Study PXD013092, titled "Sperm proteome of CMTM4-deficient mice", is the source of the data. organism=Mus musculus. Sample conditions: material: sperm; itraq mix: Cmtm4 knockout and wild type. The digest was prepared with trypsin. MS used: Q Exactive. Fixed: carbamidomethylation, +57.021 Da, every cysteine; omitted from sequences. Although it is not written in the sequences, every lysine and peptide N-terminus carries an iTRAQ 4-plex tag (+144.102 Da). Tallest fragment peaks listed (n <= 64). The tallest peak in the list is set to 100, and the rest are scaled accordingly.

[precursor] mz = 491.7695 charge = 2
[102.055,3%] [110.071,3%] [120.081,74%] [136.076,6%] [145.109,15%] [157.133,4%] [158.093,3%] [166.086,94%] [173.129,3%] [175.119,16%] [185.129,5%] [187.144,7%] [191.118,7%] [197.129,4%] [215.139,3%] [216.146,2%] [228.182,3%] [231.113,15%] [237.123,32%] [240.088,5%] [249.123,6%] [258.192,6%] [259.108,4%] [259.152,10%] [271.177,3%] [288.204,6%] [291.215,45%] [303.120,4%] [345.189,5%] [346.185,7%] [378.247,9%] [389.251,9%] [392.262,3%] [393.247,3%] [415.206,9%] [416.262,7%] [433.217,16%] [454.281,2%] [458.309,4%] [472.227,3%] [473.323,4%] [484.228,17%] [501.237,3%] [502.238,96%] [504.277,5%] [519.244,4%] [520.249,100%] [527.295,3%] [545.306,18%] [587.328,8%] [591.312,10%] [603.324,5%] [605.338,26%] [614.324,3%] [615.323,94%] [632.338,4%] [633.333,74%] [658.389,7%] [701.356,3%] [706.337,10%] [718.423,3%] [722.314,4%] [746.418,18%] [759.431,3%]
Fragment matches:
120.08: immonium F
145.11: tag ion
157.13: int IA-CO
166.09: y1
185.13: int IA
237.12: y2
259.15: b1
346.19: b2
415.21: b3-H2O
433.22: b3
502.24: b4-H2O
520.25: b4
605.34: a5
615.32: b5-H2O
633.33: b5
718.42: a6
746.42: b6
Candidate peptides: {"NSSSIIAF": "almost certain"}
Molecular formula: C41[13C]3H71N10[15N]O14
Calculated mass: 981.5253 Da
Matched intensity: 69%
Bonds covered: 7 of 7
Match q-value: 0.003
Residues the ladder does not order: none